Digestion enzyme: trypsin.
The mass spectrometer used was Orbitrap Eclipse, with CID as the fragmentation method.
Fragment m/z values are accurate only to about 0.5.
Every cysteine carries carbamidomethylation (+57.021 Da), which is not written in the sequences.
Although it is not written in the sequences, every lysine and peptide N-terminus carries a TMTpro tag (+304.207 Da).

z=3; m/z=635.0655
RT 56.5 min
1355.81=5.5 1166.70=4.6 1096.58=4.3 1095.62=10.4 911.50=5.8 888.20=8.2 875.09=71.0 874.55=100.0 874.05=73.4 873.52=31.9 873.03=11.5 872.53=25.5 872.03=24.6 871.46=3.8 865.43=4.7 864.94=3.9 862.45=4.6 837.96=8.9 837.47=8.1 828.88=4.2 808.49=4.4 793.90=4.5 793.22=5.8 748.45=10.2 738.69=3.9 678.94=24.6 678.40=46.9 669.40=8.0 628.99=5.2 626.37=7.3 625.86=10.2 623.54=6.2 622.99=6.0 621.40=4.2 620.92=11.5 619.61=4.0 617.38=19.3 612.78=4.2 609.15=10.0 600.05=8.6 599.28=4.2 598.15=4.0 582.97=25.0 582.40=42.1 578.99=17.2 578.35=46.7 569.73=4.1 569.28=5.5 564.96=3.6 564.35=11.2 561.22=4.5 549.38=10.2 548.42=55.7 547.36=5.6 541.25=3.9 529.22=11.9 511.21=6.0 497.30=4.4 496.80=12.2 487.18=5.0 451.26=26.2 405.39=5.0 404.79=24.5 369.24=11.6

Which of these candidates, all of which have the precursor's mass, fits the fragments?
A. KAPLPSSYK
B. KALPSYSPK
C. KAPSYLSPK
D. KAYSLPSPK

Which one? C, KAPSYLSPK.

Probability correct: 0.99
Fragment ions: 451.26 = y1 +K | 748.45 = y4 +LSP | 911.50 = y5 +Y | 1095.62 = y7 +PS | 1166.70 = y8 +A | 369.24 = b1++ +K | 808.49 = b2 +A | 404.79 = b2++ | 496.80 = b4++ +PS | 578.35 = b5++ +Y | 1355.81 = b7 +LS | 678.40 = b7++ | 617.38 = y3-H2O | 625.86 = b6-H2O++ | 669.40 = b7-H2O++ | 548.42 = y2 or y7++ | 1096.58 = y7 iso1